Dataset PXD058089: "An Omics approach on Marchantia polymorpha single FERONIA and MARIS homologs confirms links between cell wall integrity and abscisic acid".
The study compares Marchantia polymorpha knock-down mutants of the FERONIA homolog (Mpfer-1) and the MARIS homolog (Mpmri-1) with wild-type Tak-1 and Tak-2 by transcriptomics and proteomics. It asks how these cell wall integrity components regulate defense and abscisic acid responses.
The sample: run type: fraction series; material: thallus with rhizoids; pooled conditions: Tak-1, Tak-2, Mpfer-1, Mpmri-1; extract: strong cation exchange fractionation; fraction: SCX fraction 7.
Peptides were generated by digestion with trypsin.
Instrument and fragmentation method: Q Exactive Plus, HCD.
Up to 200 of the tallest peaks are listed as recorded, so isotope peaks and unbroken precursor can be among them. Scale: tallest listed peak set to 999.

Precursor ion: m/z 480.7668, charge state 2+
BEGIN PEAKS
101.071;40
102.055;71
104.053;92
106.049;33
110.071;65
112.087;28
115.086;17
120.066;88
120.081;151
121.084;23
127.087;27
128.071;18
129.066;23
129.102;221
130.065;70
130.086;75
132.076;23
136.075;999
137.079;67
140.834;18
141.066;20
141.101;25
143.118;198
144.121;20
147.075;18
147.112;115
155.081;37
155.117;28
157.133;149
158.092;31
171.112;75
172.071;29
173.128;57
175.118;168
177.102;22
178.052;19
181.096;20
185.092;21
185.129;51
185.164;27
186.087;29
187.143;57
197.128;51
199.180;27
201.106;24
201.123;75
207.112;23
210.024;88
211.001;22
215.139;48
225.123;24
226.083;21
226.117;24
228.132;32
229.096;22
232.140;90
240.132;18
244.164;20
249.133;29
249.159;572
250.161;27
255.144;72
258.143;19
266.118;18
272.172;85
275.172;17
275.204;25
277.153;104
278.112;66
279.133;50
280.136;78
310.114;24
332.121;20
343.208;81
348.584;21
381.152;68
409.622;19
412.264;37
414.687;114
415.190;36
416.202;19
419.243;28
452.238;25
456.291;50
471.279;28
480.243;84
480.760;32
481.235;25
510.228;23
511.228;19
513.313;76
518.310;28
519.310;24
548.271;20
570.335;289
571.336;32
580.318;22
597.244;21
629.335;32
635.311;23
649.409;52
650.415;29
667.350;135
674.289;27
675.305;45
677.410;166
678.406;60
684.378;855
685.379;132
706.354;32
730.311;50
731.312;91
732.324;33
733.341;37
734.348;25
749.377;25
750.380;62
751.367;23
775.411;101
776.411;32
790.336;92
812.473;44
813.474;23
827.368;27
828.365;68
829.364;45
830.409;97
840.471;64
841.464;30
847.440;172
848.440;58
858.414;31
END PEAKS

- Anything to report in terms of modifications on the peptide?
  None to report.

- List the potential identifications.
  #1 LYNGGLAPR, probability 99%

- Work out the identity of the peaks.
  136.075 (Imm-Y) | 684.378 (y7) | 249.159 (a2) | 570.335 (y6) | 143.118 (internal-GL-CO) | 847.440 (y8) | 175.118 (y1) | 157.133 (internal-LA-CO) | 667.350 (y7-NH3) | 685.379 (y7 iso1) | 277.153 (b2) | 830.409 (y8-NH3) | 272.172 (y2) | 343.208 (y3) | 513.313 (y5) | 171.112 (internal-GL) | 255.144 (y2-NH3) | 137.079 (Imm-Y iso1) | 278.112 (internal-YN) | 848.440 (y8 iso1) | 185.129 (internal-LA) | 456.291 (y4) | 228.132 (internal-GGL) | 571.336 (y6 iso1) | 158.092 (y1-NH3) | 172.071 (internal-NG) | 112.087 (Imm-R-NH3) | 250.161 (a2 iso1) | 144.121 (internal-GL-CO iso1)

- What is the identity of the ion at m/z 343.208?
  The ion observed at m/z 343.208 is y3. It represents the last 3 residues (APR), charge 1+.